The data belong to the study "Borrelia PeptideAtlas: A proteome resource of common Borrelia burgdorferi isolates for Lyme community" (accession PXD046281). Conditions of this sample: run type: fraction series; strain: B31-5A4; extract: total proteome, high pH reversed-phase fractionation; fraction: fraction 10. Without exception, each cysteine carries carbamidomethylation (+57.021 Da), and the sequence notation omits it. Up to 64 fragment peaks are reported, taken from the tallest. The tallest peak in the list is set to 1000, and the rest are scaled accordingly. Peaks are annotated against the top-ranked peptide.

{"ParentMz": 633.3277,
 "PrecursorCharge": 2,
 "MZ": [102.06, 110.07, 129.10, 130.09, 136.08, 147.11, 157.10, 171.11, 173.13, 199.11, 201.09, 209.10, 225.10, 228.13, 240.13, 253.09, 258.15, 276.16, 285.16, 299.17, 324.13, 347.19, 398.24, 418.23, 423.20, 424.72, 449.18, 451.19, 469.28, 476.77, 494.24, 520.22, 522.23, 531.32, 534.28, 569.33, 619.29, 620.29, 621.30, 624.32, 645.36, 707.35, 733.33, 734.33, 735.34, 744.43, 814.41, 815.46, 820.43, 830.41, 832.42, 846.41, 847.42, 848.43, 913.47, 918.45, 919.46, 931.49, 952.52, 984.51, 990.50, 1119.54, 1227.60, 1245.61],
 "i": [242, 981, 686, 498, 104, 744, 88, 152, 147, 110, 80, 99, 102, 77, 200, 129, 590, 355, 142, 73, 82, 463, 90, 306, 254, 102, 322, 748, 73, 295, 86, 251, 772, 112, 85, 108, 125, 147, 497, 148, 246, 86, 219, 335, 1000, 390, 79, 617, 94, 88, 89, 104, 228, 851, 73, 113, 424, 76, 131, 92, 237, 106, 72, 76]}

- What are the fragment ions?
  147.11 (y1), 418.23 (y4), 531.32 (y5), 645.36 (y6), 744.43 (y7), 228.13 (b2), 522.23 (b4), 621.30 (b5), 735.34 (b6), 848.43 (b7), 1119.54 (b10), 129.10 (y1-H2O), 130.09 (y1-NH3), 830.41 (b7-H2O), 494.24 (a4), 707.35 (a6), 820.43 (a7), 624.32 (parent-H2O²⁺)

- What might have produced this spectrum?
  VQT(+79.97)IVNLPSSK (99%)

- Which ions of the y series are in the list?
  y1, y4, y5, y6 and y7.

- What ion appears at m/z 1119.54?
  You are looking at b10 at m/z 1119.54, which corresponds to the first 10 residues (VQTIVNLPSS), charge 1+.

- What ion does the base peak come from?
  m/z 735.34, ion b6, the first 6 residues (VQTIVN), charge 1+.

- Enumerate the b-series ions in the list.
  b2, b4, b5, b6, b7 and b10.